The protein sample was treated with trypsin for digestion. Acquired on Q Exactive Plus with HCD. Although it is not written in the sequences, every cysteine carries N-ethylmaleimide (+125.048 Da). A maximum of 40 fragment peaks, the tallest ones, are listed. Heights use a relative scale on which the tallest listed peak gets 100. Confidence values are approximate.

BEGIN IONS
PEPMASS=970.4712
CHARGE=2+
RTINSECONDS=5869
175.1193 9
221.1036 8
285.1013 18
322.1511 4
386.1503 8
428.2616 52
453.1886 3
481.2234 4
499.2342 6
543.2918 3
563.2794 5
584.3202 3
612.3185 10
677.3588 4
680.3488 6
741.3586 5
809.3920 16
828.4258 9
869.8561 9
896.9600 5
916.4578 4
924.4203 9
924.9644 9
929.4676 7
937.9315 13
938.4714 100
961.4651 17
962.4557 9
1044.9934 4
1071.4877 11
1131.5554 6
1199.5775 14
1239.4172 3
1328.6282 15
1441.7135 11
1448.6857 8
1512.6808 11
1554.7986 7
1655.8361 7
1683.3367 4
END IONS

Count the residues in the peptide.
Its length is 16 residues.

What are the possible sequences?
#1 M[Oxidation]HTLLEKFDEHDGPVR	confident, 99%

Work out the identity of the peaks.
y1+ 175.1193
y4+ 428.2616
y5+ 543.2918
y6+ 680.3488
y7+ 809.3920
y8+ 924.4203
y9+ 1071.4877
y10+ 1199.5775
y11+ 1328.6282
y12+ 1441.7135
y13+ 1554.7986
y14+ 1655.8361
y14++ 828.4258
y15++ 896.9600
b2+ 285.1013
b3+ 386.1503
b4+ 499.2342
b5+ 612.3185
b6+ 741.3586
b9+ 1131.5554
b12+ 1512.6808
b2-CH4SO+ 221.1036
b3-CH4SO+ 322.1511
b4-H2O+ 481.2234
b6-CH4SO+ 677.3588
b12-CH4SO+ 1448.6857
a5+ 584.3202
precursor-CH4SO++ 938.4714
precursor-H2O++ 961.4651

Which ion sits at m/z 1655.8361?
The peak at m/z 1655.8361 belongs to y14+, i.e. the last 14 residues (TLLEKFDEHDGPVR), charge 1+.